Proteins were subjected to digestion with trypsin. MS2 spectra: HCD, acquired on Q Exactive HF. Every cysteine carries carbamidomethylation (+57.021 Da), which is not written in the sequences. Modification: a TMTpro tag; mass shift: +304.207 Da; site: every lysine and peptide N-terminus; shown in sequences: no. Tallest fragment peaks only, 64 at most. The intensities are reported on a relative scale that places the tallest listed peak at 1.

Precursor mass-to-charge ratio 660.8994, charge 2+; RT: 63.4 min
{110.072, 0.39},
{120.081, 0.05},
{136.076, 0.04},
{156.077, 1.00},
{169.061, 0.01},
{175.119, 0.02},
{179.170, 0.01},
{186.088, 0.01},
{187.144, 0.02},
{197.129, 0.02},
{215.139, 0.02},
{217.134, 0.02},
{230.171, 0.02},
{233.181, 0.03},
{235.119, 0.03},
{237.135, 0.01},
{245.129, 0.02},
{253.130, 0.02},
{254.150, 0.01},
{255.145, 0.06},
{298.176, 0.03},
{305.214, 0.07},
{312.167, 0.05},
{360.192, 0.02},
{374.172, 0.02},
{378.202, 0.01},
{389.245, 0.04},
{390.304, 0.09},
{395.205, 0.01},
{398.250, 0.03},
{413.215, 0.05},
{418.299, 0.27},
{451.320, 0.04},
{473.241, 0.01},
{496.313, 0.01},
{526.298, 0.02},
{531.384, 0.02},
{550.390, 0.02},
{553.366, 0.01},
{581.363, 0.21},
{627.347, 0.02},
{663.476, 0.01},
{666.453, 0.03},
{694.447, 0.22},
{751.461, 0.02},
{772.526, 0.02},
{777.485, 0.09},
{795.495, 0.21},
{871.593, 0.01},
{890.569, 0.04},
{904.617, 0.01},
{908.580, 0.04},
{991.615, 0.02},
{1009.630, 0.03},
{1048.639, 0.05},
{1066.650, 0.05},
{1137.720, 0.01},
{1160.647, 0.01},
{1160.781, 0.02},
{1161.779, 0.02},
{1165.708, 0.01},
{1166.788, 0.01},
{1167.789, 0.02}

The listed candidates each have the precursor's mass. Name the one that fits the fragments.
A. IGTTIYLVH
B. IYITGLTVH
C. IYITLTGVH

The answer is C. b and y ions that find a matching peak: 5 for A, 10 for B and 14 for C.

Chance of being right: 99%
Annotation:
  156.077 y1
  110.072 immonium H
  418.299 b1
  694.447 b3
  581.363 b2
  795.495 b4
  390.304 a1
  777.485 b4-18
  305.214 cleaved tag
  255.145 y2
  1048.639 b7-18
  312.167 y3
  413.215 y4
  1066.650 b7
  908.580 b5
  890.569 b5-18
  136.076 immonium Y
  666.453 a3
  1009.630 b6
  991.615 b6-18
  197.129 internal IT-18
  187.144 internal IT-28
  627.347 y6
  360.192 internal YIT-18
  526.298 y5
  215.139 internal IT
  553.366 a2
  237.135 y2-18
  1137.720 a8
  1165.708 b8
  395.205 y4-18
  378.202 internal YIT